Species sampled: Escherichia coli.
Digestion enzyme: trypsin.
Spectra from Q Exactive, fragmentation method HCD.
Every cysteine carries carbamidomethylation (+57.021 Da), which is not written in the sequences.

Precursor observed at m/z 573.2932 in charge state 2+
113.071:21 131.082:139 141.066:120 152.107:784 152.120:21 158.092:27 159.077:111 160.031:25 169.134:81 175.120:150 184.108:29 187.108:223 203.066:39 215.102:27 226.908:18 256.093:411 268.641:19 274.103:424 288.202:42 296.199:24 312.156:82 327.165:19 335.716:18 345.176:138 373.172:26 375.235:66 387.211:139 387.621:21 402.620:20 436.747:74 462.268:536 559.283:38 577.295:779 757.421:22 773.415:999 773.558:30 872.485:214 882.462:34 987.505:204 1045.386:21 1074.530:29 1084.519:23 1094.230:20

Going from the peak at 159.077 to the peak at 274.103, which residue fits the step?
A residue mass of 115.027, that of aspartate (D), matches the observed gap of 115.026.

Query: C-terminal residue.
R = arginine.

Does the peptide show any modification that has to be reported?
Yes, the following: crotonylation on K5.

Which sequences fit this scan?
ASDVK[Crotonyl]DSSLR, high, 99%

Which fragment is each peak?
a2 131.08 | b2-H2O 141.07 | y1-NH3 158.09 | b2 159.08 | y1 175.12 | internal DV-CO 187.11 | internal SD 203.07 | internal DV 215.10 | b3-H2O 256.09 | b3 274.10 | y2 288.20 | internal VK[Crotonyl] 296.20 | internal K[Crotonyl]D 312.16 | a4 345.18 | b4 373.17 | y3 375.24 | y6++ 387.21 | y7++ 436.75 | y4 462.27 | y5-H2O 559.28 | y5 577.30 | y6 773.42 | y7 872.49 | y8 987.51

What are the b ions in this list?
b2, b3 and b4.

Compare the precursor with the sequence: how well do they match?
The error is -0.5 ppm relative to the theoretical m/z of 573.2935.

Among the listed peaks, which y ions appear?
y1, y2, y3, y4, y5, y6, y7 and y8.

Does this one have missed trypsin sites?
The peptide contains none.